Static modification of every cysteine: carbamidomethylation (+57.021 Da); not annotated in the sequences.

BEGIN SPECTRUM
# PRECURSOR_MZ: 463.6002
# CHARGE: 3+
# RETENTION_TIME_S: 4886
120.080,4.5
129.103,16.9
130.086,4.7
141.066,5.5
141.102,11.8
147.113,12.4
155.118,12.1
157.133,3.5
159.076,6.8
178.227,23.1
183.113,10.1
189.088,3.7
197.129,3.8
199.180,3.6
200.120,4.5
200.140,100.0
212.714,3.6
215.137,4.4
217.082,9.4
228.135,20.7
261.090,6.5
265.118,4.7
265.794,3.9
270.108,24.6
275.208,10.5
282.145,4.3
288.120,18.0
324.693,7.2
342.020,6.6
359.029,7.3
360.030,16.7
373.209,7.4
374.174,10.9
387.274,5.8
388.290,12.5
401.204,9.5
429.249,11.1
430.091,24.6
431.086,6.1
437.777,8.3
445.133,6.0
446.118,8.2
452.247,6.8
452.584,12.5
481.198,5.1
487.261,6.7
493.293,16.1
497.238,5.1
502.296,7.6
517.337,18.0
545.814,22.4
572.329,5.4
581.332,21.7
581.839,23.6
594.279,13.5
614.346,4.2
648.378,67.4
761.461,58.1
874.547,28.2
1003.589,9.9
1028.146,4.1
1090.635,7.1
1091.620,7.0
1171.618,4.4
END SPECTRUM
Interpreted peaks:
mz,ion
147.11,y1 +K
275.21,y2 +K
388.29,y3 +I
517.34,y4 +E
648.38,y5 +M
324.69,y5²⁺
761.46,y6 +I
874.55,y7 +I
437.78,y7²⁺
1003.59,y8 +E
502.30,y8²⁺
545.81,y9²⁺ +S
581.33,y10²⁺ +A
228.14,b2 +NI
129.10,y1-H2O
130.09,y1-NH3
493.29,y8-H2O²⁺
572.33,y10-H2O²⁺
282.15,b3-NH3
497.24,b5-H2O
200.14,a2
141.07,int AS-H2O
159.08,int AS
189.09,int SE-CO
217.08,int SE
261.09,int ME
270.11,int ASE-H2O
288.12,int ASE
374.17,int IME
401.20,int IASE
487.26,int EIIM
581.84,y10²⁺ isotope
Candidates: {"NIASEIIMEIKK": "99%"}
Modified residues: none; Chemical formula: C61H109N15O19S; Matched intensity: 69%; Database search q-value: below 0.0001; Protein match: Endothelin-converting enzyme 1 (Ece1, Q4PZA2); Protein positions: 461-472; Organism: Mus musculus; Order not fixed by the main ion series: N1-I2

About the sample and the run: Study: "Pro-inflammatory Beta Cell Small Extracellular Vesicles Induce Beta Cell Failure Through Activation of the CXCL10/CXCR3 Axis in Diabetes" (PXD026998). Sample from Mus musculus. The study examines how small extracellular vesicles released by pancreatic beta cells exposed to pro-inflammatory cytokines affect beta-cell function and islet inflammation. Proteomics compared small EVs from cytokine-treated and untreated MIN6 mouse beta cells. Sample details: strain: MIN6; material: small extracellular vesicles from beta cells; treatment: pro-inflammatory cytokines. The peptides come from proteins digested with trypsin. Data were collected with HCD fragmentation on Orbitrap Fusion Lumos.